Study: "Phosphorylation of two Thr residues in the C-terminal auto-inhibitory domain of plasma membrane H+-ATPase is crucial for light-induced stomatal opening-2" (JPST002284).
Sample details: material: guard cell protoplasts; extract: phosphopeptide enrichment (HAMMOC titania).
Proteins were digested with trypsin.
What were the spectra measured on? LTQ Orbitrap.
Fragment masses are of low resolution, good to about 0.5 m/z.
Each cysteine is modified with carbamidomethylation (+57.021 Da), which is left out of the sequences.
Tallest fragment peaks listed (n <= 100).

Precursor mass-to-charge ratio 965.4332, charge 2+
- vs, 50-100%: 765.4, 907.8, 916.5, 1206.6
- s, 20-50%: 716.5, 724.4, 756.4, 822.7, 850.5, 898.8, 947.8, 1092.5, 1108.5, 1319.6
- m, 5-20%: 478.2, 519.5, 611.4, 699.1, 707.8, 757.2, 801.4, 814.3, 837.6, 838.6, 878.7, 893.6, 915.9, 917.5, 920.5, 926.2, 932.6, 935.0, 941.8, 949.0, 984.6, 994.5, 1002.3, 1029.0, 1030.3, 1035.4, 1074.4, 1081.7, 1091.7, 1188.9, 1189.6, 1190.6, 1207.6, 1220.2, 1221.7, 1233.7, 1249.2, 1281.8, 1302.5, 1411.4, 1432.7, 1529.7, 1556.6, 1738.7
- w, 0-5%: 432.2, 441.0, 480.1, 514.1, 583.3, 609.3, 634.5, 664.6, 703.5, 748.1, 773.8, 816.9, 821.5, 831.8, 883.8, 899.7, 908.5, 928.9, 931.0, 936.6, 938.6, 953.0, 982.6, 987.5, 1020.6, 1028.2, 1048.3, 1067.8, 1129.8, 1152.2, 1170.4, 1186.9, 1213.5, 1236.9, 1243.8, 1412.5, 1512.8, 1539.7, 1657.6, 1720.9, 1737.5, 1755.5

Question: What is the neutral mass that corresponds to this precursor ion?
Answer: Take the m/z, subtract 1.00728, multiply what remains by 2, and you get 1928.852 Da.

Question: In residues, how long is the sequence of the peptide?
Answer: A total of 18 residues.

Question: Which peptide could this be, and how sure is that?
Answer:
1) GIDDPLLNGSFS(+79.97)DSGVTR | 98%

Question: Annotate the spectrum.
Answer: 519.5 y5; 634.5 y6; 801.4 y7; 1035.4 y9; 1092.5 y10; 1206.6 y11; 1319.6 y12; 1432.7 y13; 1529.7 y14; 765.4 y14^2; 611.4 b6; 724.4 b7; 838.6 b8; 982.6 b10; 1129.8 b11; 703.5 y7-98; 850.5 y8-98; 994.5 y10-98; 1108.5 y11-98; 1189.6 y11-17; 1221.7 y12-98; 1302.5 y12-17; 1512.8 y14-17; 716.5 y14-98^2; 756.4 y14-18^2; 821.5 b8-17; 1556.6 b16-98; 916.5 prec-98^2; 1190.6 y11-17+i; 1207.6 y11+i

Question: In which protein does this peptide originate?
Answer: Protein LAZ1 (LAZ1, F4JTN2), residues 429 to 446; number of other genes with the same peptide: 1.

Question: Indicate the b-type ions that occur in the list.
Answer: b6, b7, b8, b10 and b11.

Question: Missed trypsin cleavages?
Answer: None.

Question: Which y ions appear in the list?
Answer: y5, y6, y7, y9, y10, y11, y12, y13 and y14.